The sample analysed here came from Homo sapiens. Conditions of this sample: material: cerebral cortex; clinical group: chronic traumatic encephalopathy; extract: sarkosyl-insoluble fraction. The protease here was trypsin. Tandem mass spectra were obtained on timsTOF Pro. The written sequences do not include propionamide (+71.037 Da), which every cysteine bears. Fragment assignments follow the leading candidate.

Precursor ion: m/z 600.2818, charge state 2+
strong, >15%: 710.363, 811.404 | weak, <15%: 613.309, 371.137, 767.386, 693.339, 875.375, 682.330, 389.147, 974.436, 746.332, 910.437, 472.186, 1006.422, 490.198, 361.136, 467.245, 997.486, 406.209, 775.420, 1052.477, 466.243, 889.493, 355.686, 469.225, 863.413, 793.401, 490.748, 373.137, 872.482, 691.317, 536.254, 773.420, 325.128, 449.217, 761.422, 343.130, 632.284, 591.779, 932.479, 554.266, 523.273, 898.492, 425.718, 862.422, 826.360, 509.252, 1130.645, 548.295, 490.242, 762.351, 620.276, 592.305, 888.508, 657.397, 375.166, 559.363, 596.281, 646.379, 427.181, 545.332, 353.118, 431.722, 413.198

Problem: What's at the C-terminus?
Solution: Arginine, i.e. R.

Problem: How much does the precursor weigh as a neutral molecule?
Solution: With 1.00728 as the proton mass, (m/z − 1.00728) × 2 = 1198.549 Da.

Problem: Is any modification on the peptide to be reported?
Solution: No, there is none to report.

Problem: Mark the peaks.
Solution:
- y5, 710.363
- y6, 811.404
- y4, 613.309
- b3-H2O, 371.137
- y5-NH3, 693.339
- b3, 389.147
- b4-H2O, 472.186
- b4, 490.198
- y7, 997.486
- y6²⁺, 406.209
- y3, 466.243
- y5²⁺, 355.686
- y6-H2O, 793.401
- int(PFYQ), 536.254
- y3-NH3, 449.217
- y7-H2O²⁺, 490.242
- int(SWT), 375.166
- y4-NH3, 596.281

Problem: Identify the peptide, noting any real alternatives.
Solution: DSWTPFYQR
Estimated probability: 99%

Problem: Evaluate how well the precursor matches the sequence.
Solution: Computed m/z 600.2776, giving +6.9 ppm error.

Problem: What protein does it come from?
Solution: Contactin-associated protein 1 (CNTNAP1, P78357), residues 109 to 117.